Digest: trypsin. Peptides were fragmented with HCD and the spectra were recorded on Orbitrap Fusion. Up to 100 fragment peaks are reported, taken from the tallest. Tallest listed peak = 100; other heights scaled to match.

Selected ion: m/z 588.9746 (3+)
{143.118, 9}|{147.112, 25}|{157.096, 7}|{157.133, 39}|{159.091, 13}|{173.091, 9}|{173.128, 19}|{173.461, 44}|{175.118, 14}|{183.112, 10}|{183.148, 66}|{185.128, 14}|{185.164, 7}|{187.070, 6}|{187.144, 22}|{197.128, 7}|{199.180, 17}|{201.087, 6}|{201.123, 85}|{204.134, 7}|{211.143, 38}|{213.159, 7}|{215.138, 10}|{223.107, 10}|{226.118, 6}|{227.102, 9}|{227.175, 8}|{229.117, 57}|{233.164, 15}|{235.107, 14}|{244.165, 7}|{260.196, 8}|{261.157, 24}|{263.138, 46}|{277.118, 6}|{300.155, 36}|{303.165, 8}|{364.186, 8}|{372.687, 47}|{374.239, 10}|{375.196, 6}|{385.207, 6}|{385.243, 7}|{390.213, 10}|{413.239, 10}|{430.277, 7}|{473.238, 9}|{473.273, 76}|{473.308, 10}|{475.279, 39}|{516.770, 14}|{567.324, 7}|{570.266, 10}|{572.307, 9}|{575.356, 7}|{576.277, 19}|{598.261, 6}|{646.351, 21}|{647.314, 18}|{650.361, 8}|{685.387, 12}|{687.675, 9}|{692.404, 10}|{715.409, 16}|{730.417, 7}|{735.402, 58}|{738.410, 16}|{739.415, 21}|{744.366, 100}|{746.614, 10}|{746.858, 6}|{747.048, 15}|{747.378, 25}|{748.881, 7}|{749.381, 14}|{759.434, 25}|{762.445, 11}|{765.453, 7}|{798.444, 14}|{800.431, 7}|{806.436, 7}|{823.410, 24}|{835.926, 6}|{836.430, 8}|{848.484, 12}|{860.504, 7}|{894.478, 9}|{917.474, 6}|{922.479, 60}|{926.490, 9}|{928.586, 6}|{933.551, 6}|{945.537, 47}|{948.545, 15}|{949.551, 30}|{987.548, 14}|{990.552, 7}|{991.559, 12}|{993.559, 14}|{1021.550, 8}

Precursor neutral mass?
By the relation M = (m/z − 1.00728) × 3, M is 1763.902 Da.

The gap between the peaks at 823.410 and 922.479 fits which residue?
Gap: 99.069 | Match: valine (V) | Residue mass: 99.068

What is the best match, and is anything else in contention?
VGIIGHMDVVPAGEGWK 0.99

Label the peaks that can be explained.
147.112 → y1 +K
390.213 → y3 +GW
576.277 → y5 +GE
647.314 → y6 +A
744.366 → y7 +P
372.687 → y7^2+
157.096 → b2 +VG
823.410 → b8
922.479 → b9 +V
1021.550 → b10 +V
894.478 → a9
993.559 → a10
159.091 → W immonium

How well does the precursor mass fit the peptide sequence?
The mass error is -0.5 ppm, as the calculated m/z is 588.9749.

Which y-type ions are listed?
y1, y3, y5, y6 and y7.

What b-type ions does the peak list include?
b2, b8, b9 and b10.